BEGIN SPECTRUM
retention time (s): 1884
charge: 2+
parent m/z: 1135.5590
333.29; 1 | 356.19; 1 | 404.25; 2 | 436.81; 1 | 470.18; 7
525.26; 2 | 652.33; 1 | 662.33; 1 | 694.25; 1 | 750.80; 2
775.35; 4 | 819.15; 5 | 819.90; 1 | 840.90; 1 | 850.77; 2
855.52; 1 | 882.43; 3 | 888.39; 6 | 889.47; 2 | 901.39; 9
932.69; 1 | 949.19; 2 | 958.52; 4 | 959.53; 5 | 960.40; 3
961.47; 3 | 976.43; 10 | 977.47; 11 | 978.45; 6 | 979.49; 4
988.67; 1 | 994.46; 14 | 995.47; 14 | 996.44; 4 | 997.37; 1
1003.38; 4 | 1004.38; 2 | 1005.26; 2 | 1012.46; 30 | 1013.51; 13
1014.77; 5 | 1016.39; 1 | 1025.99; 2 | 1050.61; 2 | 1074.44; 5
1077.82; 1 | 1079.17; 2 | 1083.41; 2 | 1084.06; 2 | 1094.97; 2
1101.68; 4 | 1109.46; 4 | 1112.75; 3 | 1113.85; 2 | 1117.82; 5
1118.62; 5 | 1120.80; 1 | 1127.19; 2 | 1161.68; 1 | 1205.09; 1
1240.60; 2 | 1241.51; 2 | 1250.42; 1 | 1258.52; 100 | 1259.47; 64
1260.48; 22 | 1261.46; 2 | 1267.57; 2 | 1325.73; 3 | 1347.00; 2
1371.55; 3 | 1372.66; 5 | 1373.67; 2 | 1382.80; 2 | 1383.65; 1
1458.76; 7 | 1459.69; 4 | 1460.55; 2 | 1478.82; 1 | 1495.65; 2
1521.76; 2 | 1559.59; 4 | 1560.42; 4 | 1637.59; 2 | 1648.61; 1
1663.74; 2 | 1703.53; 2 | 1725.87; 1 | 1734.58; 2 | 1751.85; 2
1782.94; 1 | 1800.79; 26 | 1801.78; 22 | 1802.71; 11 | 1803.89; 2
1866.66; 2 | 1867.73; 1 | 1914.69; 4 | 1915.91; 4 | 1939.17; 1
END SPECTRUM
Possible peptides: {"NQLNPGSTSIPSADINAADAWK": "99%"}
Mods: none
Chemical formula: C97H152N28O35
Share of listed intensity explained: 60%
Backbone bonds with an ion: 11 of 21
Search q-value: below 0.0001
Residues the ladder does not order: N1-N4, P5-S7, N16-A18, D19-K22
Peak identities: 1258.52 [y12], 1259.47 [y12+i], 1012.46 [b10], 1800.79 [y18], 1801.78 [y18+i], 994.46 [b10-H2O], 1013.51 [b10+i], 901.39 [y18(2+)], 470.18 [b4], 1458.76 [y14], 888.39 [y8], 1074.44 [y10], 1459.69 [y14+i], 775.35 [y7], 1560.42 [y15+i], 1559.59 [y15], 1003.38 [y9], 1109.46 [b11], 882.43 [b9-NH3], 1371.55 [y13], 1751.85 [b18], 1495.65 [b15], 1267.57 [b13], 889.47 [y8+i], 1004.38 [y9+i]

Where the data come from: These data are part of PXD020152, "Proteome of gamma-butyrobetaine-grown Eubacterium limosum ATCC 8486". The sample comes from Eubacterium limosum. Sample details: strain: ATCC 8486; genome: CP019962.1; material: cells; treatment: gamma-butyrobetaine as growth substrate; dose: 50 mM; medium: defined anaerobic low salt medium. The digest was prepared with trypsin. MS instrument: Orbitrap Fusion. The fragment scans are low resolution (about ±0.5 m/z).